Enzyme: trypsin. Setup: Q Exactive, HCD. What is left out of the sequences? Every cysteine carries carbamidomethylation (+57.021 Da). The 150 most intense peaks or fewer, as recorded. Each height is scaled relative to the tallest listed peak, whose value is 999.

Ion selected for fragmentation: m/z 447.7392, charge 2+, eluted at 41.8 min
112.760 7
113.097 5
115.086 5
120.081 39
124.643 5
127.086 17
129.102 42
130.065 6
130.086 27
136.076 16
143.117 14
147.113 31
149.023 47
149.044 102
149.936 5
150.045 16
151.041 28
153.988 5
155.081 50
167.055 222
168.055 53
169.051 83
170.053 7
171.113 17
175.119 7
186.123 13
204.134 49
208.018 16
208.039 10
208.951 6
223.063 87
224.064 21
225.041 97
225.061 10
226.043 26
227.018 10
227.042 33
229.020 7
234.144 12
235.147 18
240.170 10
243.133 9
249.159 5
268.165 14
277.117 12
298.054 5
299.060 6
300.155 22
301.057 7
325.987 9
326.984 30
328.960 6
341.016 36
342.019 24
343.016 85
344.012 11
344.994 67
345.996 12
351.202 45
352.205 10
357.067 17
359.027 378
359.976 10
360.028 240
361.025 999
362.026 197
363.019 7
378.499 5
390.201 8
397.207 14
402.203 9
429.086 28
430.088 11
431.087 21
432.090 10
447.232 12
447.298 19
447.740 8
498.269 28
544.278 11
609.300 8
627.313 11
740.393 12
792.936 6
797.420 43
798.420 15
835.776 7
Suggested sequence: PGLEFFGK
Chance of being right: 90%
Next best: nothing close
Modified residues: none | Precursor mass error: -1.0 ppm | Share of listed intensity explained: 13% | Cleavages seen: 7 of 7 | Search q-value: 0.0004 | Precursor neutral mass: 893.464 Da | Residues whose order the peaks leave open: none
Peak assignments: imm F at 120.081, a2 at 127.086, y1-H2O at 129.102, y1-NH3 at 130.086, y1 at 147.113, b2 at 155.081, y2-H2O at 186.123, y2 at 204.134, a3 at 240.170, b3 at 268.165, y3 at 351.202, y3 iso1 at 352.205, b4 at 397.207, prec^2 at 447.740, y4 at 498.269, b5 at 544.278, y5-H2O at 609.300, y5 at 627.313, y6 at 740.393, y7 at 797.420, y7 iso1 at 798.420